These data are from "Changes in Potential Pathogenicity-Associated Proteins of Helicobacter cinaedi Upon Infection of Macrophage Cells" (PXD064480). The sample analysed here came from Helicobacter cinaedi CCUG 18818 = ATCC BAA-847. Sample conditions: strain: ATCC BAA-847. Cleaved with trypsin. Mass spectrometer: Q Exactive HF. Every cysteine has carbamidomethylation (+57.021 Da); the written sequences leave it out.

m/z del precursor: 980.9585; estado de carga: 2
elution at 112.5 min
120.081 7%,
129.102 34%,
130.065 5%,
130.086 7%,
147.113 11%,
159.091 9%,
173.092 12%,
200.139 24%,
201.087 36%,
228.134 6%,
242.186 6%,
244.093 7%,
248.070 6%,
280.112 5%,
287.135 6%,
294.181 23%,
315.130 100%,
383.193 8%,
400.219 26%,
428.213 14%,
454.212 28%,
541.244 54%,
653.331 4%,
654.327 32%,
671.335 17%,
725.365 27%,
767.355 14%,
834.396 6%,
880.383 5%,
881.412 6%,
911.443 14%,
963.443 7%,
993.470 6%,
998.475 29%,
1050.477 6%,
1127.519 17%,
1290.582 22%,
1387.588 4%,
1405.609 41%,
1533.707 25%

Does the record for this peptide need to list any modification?
None to report.

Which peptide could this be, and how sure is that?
{"AENIKDYESWALSCFK": "99%"}

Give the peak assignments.
147.113,y1
294.181,y2
454.212,y3
541.244,y4
654.327,y5
725.365,y6
911.443,y7
998.475,y8
1127.519,y9
1290.582,y10
1405.609,y11
1533.707,y12
767.355,y12++
201.087,b2
315.130,b3
428.213,b4
671.335,b6
834.396,b7
963.443,b8
1050.477,b9
129.102,y1-H2O
130.086,y1-NH3
1387.588,y11-H2O
653.331,b6-H2O
173.092,a2
287.135,a3
400.219,a4
200.139,int(NI-CO)
228.134,int(NI)
242.186,int(IK)
244.093,int(EN)
248.070,int(SC)
120.081,imm F
159.091,imm W

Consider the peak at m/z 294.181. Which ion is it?
At m/z 294.181: y2, corresponding to the last 2 residues (FK), charge 1+.